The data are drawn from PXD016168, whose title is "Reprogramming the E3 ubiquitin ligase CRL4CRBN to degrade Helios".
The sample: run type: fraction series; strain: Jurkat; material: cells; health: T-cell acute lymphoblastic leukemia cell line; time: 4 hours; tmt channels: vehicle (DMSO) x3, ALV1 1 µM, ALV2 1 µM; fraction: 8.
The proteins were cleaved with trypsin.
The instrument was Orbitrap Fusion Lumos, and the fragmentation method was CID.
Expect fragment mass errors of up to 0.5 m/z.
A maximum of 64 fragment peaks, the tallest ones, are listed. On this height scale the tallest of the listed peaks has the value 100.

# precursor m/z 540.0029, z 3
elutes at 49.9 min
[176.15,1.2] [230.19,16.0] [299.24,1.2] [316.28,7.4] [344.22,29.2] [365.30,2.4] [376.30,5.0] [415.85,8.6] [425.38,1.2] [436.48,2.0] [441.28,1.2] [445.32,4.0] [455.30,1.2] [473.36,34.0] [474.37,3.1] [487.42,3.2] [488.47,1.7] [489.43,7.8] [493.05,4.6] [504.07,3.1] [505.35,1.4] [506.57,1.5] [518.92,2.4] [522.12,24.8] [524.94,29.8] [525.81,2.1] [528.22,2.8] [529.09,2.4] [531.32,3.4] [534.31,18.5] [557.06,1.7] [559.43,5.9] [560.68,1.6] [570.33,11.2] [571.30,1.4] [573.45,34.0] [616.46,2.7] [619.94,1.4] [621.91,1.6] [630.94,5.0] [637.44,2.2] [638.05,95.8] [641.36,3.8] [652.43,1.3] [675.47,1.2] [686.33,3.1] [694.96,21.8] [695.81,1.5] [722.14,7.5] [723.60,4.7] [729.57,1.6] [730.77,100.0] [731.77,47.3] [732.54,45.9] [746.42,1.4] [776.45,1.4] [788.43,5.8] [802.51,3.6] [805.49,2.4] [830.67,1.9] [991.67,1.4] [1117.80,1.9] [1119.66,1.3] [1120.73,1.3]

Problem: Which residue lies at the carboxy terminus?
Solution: Residue: lysine (K).

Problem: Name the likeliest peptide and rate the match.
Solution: (tmt)-NPEAFK(tmt)PK(tmt)
Confidence: almost certain, 99%

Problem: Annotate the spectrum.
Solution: 316.28 a1, 344.22 b1, 376.30 y1, 415.85 y3++, 473.36 y2, 474.37 y2 M+1, 489.43 y4++, 524.94 y5++, 534.31 precursor-H2O+++, 570.33 b3, 571.30 b3 M+1, 573.45 b6++, 638.05 y7++, 641.36 b4, 788.43 b5